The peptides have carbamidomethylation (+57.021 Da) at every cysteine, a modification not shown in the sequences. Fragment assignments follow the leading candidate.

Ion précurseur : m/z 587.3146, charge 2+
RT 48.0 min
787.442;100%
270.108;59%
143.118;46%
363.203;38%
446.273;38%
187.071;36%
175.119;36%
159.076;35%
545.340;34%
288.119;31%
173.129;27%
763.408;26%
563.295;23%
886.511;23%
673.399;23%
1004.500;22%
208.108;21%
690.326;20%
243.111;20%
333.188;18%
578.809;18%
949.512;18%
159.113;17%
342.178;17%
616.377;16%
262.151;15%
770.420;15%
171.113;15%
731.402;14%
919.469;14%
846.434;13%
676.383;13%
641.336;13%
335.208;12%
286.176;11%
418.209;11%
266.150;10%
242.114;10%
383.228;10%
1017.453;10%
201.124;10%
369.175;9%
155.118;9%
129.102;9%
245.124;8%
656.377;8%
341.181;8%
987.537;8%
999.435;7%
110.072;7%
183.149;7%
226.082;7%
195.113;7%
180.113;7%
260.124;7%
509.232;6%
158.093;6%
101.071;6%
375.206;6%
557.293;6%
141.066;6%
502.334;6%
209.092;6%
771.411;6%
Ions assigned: 175.119 -> y1, 262.151 -> y2, 333.188 -> y3, 446.273 -> y4, 545.340 -> y5, 673.399 -> y6, 787.442 -> y7, 886.511 -> y8, 187.071 -> b2, 288.119 -> b3, 158.093 -> y1-NH3, 245.124 -> y2-NH3, 656.377 -> y6-NH3, 770.420 -> y7-NH3, 270.108 -> b3-H2O, 369.175 -> b4-H2O, 159.076 -> a2, 260.124 -> a3, 173.129 -> internal TV-CO, 201.124 -> internal TV, 243.111 -> internal NQ, 342.178 -> internal VNQ, 101.071 -> imm. Q
Top hit: DATVNQVLASR
How sure: near certain, 99%
Monoisotopic mass: 1172.6149 Da
Error: -0.3 ppm
Matched intensity: 52%
From protein: Protein disulfide-isomerase A6 (PDIA6, Q15084)
Residues: 221-231
Protein's organism: Homo sapiens
Neutral mass: 1172.615 Da

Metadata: Species sampled: Homo sapiens. Recorded for this sample: material: primary macrophages; treatment: uninfected; time: 6 h; extract: phosphopeptide enrichment (iron affinity); method: Q Exactive positive DDA top10 HCD, 110 min gradient. Fragment ions were generated by HCD.